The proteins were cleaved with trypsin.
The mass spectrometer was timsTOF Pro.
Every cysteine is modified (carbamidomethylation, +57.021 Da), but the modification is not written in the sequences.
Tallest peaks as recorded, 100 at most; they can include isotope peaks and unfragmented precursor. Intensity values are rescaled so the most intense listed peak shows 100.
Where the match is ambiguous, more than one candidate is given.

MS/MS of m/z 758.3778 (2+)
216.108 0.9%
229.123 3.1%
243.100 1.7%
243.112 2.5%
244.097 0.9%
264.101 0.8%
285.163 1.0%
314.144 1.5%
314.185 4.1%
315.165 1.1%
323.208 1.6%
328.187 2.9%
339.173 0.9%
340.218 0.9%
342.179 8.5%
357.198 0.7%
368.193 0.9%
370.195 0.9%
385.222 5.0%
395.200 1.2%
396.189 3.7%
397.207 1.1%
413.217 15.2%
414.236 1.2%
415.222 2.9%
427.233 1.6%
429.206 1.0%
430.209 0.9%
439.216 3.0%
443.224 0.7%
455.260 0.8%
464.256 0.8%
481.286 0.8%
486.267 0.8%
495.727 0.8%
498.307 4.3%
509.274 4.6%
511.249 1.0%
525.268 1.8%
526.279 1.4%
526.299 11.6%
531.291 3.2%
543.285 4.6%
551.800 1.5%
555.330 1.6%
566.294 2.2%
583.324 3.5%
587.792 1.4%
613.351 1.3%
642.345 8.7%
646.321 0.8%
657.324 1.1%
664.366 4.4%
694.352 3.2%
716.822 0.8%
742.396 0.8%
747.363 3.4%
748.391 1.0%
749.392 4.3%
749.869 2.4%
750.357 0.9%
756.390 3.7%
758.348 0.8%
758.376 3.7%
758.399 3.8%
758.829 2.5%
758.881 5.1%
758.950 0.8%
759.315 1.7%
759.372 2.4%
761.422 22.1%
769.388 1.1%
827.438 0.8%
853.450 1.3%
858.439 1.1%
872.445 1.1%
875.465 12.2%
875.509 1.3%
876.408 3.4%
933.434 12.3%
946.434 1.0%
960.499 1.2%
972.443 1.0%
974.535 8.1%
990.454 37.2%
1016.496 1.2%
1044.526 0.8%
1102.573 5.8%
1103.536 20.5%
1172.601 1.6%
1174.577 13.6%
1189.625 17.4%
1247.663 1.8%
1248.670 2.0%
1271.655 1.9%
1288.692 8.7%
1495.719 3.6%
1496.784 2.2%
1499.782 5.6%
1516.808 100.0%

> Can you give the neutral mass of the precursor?
1514.741 Da, found by subtracting 1.00728 from the m/z and multiplying the difference by 2.

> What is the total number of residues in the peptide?
Residue count: 15.

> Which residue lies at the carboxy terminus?
R = arginine.

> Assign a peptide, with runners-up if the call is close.
GANVAIGGETDLQDR
Posterior probability: 0.99
Other contenders: none

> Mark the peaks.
[(243.112, "b(3)"), (314.185, "a(4)"), (342.179, "b(4)"), (385.222, "a(5)"), (395.200, "b(5)-H2O"), (396.189, "b(5)-NH3"), (413.217, "b(5)"), (495.727, "y(9)++"), (498.307, "a(6)"), (509.274, "b(6)-NH3"), (526.299, "b(6)"), (531.291, "y(4)"), (555.330, "a(7)"), (566.294, "b(7)-NH3"), (583.324, "b(7)"), (587.792, "y(11)++"), (646.321, "y(5)"), (694.352, "y(13)++"), (747.363, "y(6)"), (749.869, "precursor-NH3++"), (758.376, "precursor++"), (758.881, "precursor++ M+1"), (769.388, "b(9)"), (876.408, "y(7)"), (933.434, "y(8)"), (972.443, "y(9)-H2O"), (990.454, "y(9)"), (1103.536, "y(10)"), (1174.577, "y(11)")]
Probably mixed in: DLVSQVNPPKYEK/2 at m/z 758.91, with b(3) 328.187, b(4) 415.222, b(6) 642.345, y(5) 664.366, b(7) 756.390, y(6) 761.422, b(8) 853.450, y(7) 875.465, y(8) 974.535, y(10) 1189.625, y(11) 1288.692